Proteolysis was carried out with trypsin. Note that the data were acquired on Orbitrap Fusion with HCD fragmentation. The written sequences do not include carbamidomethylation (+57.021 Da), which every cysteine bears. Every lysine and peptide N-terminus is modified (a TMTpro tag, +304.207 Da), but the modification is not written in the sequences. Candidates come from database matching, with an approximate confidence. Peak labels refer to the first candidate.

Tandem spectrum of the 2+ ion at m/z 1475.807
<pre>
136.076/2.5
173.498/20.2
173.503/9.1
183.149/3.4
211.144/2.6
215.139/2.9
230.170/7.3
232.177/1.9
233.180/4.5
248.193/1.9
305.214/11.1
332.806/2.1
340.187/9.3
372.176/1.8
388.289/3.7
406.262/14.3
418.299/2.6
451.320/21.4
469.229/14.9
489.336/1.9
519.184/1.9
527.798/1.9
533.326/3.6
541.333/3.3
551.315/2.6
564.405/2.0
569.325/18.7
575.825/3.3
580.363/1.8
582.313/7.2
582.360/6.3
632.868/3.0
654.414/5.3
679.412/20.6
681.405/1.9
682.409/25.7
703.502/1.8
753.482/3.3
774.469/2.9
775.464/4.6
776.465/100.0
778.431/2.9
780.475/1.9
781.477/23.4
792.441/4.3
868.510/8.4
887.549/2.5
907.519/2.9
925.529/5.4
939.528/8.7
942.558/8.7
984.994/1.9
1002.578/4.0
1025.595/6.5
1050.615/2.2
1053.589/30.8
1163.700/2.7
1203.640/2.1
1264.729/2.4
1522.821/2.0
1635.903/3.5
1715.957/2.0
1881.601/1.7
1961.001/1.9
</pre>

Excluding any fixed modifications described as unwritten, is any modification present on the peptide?
No modification to report.

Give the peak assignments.
451.320 y1+; 582.360 y2+; 679.412 y3+; 776.465 y4+; 939.528 y5+; 1203.640 y7+; 406.262 b1+; 569.325 b2+; 682.409 b3+; 781.477 b4+; 868.510 b5+; 925.529 b6+; 1053.589 b7+; 551.315 b2-H2O+; 907.519 b6-H2O+; 541.333 a2+; 654.414 a3+; 753.482 a4+; 1025.595 a7+; 183.149 int(PL-CO); 211.144 int(PL); 215.139 int(IT); 340.187 int(PLE); 372.176 int(LEE); 469.229 int(PLEE); 582.313 int(PLEEI); 136.076 Imm-Y; 305.214 cleaved tag

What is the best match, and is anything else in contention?
TYLVSGQPLEEIITYYPPMK 99%

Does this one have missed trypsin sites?
No missed sites.

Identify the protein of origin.
Prostaglandin E synthase 2 (Ptges2, D4AE56), residues 173 to 192.

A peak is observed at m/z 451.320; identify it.
That's y1+ at m/z 451.320, in other words the last residue (K), charge 1+.

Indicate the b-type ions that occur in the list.
b1, b2, b3, b4, b5, b6 and b7.